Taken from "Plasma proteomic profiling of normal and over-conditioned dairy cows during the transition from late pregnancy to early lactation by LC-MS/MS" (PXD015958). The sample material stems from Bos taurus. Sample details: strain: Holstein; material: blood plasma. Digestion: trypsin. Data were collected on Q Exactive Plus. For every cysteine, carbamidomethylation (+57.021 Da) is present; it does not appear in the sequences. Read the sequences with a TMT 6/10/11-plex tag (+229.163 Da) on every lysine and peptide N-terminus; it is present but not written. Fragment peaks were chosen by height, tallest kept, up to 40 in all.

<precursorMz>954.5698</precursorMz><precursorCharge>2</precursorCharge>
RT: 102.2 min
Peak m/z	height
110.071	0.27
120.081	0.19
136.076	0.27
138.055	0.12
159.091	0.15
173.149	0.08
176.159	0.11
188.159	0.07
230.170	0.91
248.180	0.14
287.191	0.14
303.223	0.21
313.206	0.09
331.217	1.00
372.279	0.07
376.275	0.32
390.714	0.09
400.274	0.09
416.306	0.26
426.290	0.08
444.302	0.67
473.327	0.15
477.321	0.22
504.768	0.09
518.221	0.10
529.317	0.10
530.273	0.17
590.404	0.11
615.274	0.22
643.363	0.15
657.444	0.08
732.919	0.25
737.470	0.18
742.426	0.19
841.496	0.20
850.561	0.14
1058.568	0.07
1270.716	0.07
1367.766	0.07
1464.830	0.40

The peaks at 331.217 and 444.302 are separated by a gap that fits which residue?
The residue mass of leucine or isoleucine (L/I) is 113.084, which matches the gap of 113.085.

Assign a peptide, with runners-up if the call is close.
TIPPSFADIFLTK
Probability: 99%
Alternative assignments: none close

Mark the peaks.
m/z 376.28: y1
m/z 477.32: y2
m/z 590.40: y3
m/z 737.47: y4
m/z 850.56: y5
m/z 1270.72: y9
m/z 1367.77: y10
m/z 1464.83: y11
m/z 732.92: y11++
m/z 331.22: b1
m/z 444.30: b2
m/z 1058.57: b8
m/z 426.29: b2-H2O
m/z 303.22: a1
m/z 416.31: a2
m/z 518.22: int. PSFAD
m/z 615.27: int. PPSFAD
m/z 120.08: immonium F
m/z 230.17: cleaved tag